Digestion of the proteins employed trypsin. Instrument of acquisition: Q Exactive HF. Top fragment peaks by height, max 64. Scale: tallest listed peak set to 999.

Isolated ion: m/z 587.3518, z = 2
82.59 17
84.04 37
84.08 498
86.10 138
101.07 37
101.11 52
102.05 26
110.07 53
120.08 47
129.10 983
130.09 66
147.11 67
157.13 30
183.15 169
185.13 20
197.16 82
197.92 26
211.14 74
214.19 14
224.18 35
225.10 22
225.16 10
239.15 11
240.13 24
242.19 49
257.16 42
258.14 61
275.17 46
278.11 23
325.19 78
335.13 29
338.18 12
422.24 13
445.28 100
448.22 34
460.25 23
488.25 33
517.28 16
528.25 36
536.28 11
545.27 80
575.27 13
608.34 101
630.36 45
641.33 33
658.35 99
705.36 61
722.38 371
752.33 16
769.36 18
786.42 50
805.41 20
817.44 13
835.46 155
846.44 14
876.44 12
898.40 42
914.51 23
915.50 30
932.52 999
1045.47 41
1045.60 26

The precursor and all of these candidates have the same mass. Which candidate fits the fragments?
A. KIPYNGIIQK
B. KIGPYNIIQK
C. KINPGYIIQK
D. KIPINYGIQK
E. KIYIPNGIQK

D
b and y ions that find a matching peak: 6 for A, 5 for B, 5 for C, 9 for D and 6 for E.

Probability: 0.99
Fragment assignments: imm Q-NH3 at 84.04, imm K-NH3 at 84.08, imm L/I at 86.10, imm Q at 101.07, a1 at 101.11, y1-H2O at 129.10, y1-NH3 at 130.09, y1 at 147.11, internal IP-CO at 183.15, internal IP at 211.14, a2 at 214.19, b2-H2O at 224.18, b2-NH3 at 225.16, b2 at 242.19, y2-H2O at 257.16, y2-NH3 at 258.14, y2 at 275.17, internal NY at 278.11, internal PIN at 325.19, internal NYG at 335.13, y4 at 445.28, internal INYG at 448.22, internal PINY at 488.25, internal PINYG at 545.27, y5 at 608.34, internal PINYGI at 658.35, y6-NH3 at 705.36, y6 at 722.38, y7 at 835.46, y8 at 932.52, y9 at 1045.60